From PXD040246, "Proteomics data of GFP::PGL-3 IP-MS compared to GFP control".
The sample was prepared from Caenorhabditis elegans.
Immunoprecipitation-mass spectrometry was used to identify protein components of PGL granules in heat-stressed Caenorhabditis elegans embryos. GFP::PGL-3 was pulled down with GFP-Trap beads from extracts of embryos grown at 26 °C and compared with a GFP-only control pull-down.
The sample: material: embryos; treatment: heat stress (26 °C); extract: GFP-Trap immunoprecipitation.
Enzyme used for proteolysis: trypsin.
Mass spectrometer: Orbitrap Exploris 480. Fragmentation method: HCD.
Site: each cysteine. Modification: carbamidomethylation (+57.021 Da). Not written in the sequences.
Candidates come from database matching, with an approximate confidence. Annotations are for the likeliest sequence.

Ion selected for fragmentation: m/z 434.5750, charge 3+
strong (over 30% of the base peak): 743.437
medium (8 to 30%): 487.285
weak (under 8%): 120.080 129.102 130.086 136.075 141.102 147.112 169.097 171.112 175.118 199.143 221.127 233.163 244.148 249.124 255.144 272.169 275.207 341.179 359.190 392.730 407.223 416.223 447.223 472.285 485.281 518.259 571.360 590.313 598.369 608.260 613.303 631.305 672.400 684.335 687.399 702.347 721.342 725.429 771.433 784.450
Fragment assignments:
147.112: y1 +K
275.207: y2 +K
487.285: y4 +PD
244.148: y4^2+
687.399: y6 +SL
784.450: y7 +P
392.730: y7^2+
169.097: b2 +AP
518.259: b5 +TFT
702.347: b7 +PS
129.102: y1-H2O
130.086: y1-NH3
684.335: b7-H2O
141.102: a2
341.179: internal PDK
447.223: internal PTFT
631.305: internal PTFTPS
120.080: immonium F
Peptide matches:
#1 APTFTPSLPDKK (confident)
Elemental formula: C60H96N14O18
Precursor mass error: +0.4 ppm
Matched intensity: 25%
Cleavages seen: 7 of 11
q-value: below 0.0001
Protein match: Lysine-specific histone demethylase 1 (spr-5, Q9XWP6)
Protein positions: 494-505
Neutral mass: 1300.703 Da
Order taken from the database: A1-P2, T3-T5, P9-D10